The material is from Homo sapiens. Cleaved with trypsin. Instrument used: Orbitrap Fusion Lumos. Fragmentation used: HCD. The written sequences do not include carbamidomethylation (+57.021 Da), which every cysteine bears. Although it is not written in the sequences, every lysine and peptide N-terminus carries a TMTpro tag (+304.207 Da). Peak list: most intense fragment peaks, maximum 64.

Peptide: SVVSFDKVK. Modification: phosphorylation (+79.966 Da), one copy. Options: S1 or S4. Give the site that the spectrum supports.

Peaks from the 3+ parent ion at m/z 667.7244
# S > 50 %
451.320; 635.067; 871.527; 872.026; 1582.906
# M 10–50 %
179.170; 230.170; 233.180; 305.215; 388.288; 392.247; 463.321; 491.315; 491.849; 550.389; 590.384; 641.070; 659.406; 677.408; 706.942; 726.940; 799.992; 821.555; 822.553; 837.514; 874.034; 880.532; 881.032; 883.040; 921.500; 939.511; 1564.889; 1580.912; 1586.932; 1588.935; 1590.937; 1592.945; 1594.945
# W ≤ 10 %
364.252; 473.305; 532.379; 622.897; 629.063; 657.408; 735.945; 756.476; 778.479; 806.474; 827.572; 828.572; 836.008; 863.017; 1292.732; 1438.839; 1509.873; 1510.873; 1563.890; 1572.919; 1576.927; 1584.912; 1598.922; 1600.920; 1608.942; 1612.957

A modification at S4 accounts for b1 at 392.247, b2 at 491.315 and b3 at 590.384, whereas one at S1 does not. Answer: S4 (SVVS[Phospho]FDKVK).

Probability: 99%
Explained peaks:
  635.067 precursor-H3PO4+++
  451.320 y1
  392.247 b1
  921.500 b6-H3PO4
  305.215 whole tag
  491.315 b2
  491.849 y3++
  590.384 b3
  550.389 y2
  659.406 b4-H3PO4
  706.942 y7-H3PO4++
  677.408 b7-H3PO4++
  463.321 a2
  726.940 b8-H3PO4++
  756.476 y8-H3PO4++
  806.474 b5-H3PO4
  622.897 y5++
  473.305 b2-H2O
  657.408 y6-H3PO4++
  364.252 a1
  532.379 y2-H2O